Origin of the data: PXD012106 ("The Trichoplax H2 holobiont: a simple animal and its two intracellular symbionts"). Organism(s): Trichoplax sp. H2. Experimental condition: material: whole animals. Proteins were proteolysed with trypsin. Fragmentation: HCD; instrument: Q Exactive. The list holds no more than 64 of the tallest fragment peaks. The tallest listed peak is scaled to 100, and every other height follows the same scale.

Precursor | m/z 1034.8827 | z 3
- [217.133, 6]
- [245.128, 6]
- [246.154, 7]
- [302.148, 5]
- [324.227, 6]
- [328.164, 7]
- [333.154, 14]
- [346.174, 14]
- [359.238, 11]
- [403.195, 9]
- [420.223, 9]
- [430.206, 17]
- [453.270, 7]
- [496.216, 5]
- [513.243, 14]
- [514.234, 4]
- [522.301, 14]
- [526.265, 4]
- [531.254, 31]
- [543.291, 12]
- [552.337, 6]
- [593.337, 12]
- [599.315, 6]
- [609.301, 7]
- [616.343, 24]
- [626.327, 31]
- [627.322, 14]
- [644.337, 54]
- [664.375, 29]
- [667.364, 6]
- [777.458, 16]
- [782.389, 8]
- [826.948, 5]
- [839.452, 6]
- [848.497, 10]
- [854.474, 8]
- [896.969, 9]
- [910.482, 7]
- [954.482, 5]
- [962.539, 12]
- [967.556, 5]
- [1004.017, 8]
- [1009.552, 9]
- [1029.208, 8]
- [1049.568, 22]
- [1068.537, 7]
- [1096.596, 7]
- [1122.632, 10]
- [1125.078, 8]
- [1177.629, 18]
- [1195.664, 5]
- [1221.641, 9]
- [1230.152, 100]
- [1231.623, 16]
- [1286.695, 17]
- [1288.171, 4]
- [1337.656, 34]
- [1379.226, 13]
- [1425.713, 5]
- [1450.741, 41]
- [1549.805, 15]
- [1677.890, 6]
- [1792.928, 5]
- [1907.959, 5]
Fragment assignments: [(217.133, "PF-CO internal"), (245.128, "PF internal"), (246.154, "y2"), (302.148, "PFG internal"), (324.227, "LPI internal"), (328.164, "b3-H2O"), (333.154, "FGQ internal"), (346.174, "b3"), (359.238, "y3"), (403.195, "b4"), (430.206, "PFGQ internal"), (453.270, "PILE internal"), (513.243, "b5-H2O"), (522.301, "y4"), (531.254, "b5"), (543.291, "PFGQL internal"), (552.337, "PILEV internal"), (593.337, "y5"), (616.343, "a6"), (626.327, "b6-H2O"), (644.337, "b6"), (664.375, "y6"), (667.364, "PILEVD internal"), (777.458, "y7"), (826.948, "b15 2+"), (839.452, "y15 2+"), (848.497, "y8"), (854.474, "b8"), (896.969, "y16 2+"), (954.482, "y17 2+"), (962.539, "y9"), (967.556, "b9"), (1004.017, "y18 2+"), (1029.208, "prec-NH3 3+"), (1049.568, "y10"), (1068.537, "y19 2+"), (1096.596, "b10"), (1125.078, "y20 2+"), (1177.629, "y11"), (1195.664, "b11"), (1221.641, "y22-NH3 2+"), (1230.152, "y22 2+"), (1286.695, "y23 2+"), (1337.656, "y12"), (1379.226, "y25 2+"), (1425.713, "b13"), (1450.741, "y13"), (1549.805, "y14"), (1677.890, "y15"), (1792.928, "y16"), (1907.959, "y17")]
Likeliest peptide: TPFGQLPILEVDDKVLC[Carbamidomethyl]QSNAIAAYLAR, probability 99%
Mods: carbamidomethylation on C17
Theoretical neutral mass: 3101.6220 Da
Precursor mass error: +1.4 ppm
Matched intensity: 88%
Backbone bonds with an ion: 23 of 27
Protein: Uncharacterized protein (TRIADDRAFT_37628, B3RW70)
Neutral mass: 3101.626 Da